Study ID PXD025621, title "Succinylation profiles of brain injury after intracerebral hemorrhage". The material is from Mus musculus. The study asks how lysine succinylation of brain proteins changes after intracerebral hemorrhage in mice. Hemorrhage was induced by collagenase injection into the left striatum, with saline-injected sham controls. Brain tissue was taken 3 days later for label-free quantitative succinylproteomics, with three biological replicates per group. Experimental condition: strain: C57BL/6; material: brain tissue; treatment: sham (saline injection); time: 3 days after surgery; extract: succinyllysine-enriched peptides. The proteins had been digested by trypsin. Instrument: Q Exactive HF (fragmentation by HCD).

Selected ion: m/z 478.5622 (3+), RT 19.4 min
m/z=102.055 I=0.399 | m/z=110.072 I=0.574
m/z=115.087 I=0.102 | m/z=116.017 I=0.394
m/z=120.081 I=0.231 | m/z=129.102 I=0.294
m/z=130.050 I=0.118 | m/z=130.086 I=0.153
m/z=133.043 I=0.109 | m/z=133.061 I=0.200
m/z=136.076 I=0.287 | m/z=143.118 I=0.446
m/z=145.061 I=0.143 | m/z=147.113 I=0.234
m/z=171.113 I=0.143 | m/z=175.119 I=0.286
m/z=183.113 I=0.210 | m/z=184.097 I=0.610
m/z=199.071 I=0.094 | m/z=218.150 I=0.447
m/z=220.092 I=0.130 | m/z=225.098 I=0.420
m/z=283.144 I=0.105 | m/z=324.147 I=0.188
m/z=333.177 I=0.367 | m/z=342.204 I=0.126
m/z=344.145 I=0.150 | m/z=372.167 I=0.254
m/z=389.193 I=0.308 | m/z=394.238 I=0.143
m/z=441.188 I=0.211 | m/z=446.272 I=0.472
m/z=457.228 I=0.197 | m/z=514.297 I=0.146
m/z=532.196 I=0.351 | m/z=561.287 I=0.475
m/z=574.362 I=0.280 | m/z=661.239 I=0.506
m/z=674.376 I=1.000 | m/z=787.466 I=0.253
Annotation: imm. E = 102.055, imm. H = 110.072, imm. F = 120.081, y1-H2O = 129.102, y1-NH3 = 130.086, imm. C(cam) = 133.043, y1 = 147.113, y2 = 218.150, b2 = 225.098, y3 = 333.177, int(LK[Succinyl]) = 342.204, int(K[Succinyl]D) = 344.145, b3 = 372.167, int(LK[Succinyl]D) = 457.228, b4 = 532.196, y4 = 561.287, b5 = 661.239, y5 = 674.376
Match: HSFC[Carbamidomethyl]EVLK[Succinyl]DAK
Confidence in the match: 99%
Not ruled out: none close
Modifications: carbamidomethylation on C4 and succinylation on K8; Molecular formula: C62H96N16O21S; Intensity explained: 54%; Protein match: NADH-ubiquinone oxidoreductase 75 kDa subunit, mitochondrial (Ndufs1, Q91VD9); Organism: Mus musculus; Neutral mass: 1432.665 Da; Order not fixed by the main ion series: H1-S2